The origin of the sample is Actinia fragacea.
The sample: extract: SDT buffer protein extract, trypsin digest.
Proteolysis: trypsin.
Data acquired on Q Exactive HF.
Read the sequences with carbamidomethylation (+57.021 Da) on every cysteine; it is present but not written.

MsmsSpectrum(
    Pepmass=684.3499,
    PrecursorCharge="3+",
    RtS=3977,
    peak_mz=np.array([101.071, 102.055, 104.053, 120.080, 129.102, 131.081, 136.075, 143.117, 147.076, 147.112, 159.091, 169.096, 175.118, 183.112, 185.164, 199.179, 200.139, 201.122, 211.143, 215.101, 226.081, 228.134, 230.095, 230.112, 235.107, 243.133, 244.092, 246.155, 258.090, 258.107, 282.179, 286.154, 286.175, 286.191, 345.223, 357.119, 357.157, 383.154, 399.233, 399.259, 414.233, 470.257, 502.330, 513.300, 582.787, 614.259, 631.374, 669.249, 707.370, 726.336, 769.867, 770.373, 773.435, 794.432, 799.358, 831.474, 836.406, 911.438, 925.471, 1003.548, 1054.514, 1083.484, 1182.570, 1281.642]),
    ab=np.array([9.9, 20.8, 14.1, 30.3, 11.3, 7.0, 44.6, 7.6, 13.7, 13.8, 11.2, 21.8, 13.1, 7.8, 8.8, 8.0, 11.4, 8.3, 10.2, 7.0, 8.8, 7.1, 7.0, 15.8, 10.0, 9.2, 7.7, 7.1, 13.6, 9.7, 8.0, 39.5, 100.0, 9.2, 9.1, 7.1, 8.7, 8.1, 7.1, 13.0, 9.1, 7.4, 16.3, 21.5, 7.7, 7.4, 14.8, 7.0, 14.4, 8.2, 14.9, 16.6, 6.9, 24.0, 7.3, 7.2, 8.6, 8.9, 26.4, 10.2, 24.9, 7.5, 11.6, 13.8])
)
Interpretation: AKDVVPCVQEMYETILR (prob. 0.99)
Mods: only the fixed ones | Molecular formula: C89H147N23O28S2 | Mass error: +2.5 ppm | Bond coverage: 11 of 16 | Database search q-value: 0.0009 | Protein match: AP complex subunit beta (LOC116292641, A0A6P8HJ22) | Observed mass: 2050.028 Da | Residues the ladder does not order: A1-K2, D3-V4, P6-C7, T14-L16
Ions assigned: 175.118: y1, 502.330: y4, 631.374: y5, 794.432: y6, 925.471: y7, 1054.514: y8, 1182.570: y9, 1281.642: y10, 769.867: y12(2+), 200.139: b2, 414.233: b4, 513.300: b5, 770.373: b7, 582.787: y9-H2O(2+), 183.112: b2-NH3, 357.157: VPC internal, 614.259: PCVQE internal, 101.071: Q immonium, 102.055: E immonium, 104.053: M immonium, 136.075: Y immonium